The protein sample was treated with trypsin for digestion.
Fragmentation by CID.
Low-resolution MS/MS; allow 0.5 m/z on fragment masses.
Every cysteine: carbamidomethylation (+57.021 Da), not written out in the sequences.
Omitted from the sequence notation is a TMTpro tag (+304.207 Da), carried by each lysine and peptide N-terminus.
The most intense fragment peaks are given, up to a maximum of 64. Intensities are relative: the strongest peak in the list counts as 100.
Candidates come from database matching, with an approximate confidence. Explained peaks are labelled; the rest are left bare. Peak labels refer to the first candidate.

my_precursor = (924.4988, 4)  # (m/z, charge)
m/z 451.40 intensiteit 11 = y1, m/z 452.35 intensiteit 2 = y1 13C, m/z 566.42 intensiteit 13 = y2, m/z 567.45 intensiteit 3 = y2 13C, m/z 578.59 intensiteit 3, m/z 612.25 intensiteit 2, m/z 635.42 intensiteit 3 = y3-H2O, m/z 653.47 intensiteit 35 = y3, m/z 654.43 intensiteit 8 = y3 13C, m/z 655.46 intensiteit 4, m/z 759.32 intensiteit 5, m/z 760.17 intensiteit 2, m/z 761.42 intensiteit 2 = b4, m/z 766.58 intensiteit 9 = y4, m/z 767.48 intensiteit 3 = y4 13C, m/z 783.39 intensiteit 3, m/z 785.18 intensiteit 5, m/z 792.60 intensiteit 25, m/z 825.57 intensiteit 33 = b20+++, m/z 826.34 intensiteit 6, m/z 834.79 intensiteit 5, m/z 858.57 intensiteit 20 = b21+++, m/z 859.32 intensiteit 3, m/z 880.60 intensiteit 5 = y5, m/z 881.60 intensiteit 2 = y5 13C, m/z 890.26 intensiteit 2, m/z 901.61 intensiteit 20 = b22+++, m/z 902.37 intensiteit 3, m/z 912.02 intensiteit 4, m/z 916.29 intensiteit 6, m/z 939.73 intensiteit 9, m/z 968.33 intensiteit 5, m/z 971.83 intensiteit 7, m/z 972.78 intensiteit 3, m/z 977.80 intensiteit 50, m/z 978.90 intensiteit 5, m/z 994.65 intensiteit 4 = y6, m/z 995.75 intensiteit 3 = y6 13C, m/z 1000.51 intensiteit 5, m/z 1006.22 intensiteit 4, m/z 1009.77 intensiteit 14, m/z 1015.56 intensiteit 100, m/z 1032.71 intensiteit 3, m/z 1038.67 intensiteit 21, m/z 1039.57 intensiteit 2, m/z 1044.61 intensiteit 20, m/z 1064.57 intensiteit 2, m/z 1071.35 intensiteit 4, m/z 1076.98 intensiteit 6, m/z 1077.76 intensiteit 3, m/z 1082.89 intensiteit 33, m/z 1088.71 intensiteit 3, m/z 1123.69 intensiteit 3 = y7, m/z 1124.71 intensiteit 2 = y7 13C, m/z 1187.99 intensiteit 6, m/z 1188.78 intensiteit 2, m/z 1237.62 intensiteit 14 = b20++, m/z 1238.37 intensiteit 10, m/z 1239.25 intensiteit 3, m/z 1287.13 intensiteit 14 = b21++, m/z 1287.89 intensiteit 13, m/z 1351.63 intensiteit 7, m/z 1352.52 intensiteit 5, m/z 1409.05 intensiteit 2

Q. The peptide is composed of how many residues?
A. Number of residues: 28.

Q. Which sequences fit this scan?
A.
  DLIDEGHAATQLVNQLHDVVVENNLSDK: 0.99